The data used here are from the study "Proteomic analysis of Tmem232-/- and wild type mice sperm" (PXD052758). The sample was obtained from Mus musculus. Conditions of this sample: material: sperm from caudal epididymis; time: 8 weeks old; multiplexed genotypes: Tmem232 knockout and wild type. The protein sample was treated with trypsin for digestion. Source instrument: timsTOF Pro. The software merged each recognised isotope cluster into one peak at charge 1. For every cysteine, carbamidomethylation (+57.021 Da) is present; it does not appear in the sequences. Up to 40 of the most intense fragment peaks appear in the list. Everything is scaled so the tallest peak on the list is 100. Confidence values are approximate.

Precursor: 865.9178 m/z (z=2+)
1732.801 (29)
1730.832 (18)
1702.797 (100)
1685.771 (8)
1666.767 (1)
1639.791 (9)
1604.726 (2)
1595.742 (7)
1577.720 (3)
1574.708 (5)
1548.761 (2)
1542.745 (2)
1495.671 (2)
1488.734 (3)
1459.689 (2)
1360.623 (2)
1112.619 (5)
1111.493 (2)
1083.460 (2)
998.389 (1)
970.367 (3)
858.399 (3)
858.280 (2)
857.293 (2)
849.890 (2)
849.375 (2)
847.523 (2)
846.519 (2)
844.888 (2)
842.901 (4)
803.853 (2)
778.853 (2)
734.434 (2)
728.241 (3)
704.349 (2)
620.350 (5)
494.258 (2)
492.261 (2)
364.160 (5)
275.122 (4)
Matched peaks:
ion	m/z
y3	364.160
y4	492.261
y5	620.350
b12-NH3++	704.349
y7	846.519
y7 M+1	847.523
b8	998.389
b9	1111.493
y9	1112.619
prec	1730.832
Candidate sequences:
- M[+15.9949]LS[-18.0106]CEHELLKKGCK: 20%
- M[+15.9949]LSCE[-18.0106]HELLKKGCK: 15%
- other: 65%
Too few site-determining ions to place the modification firmly.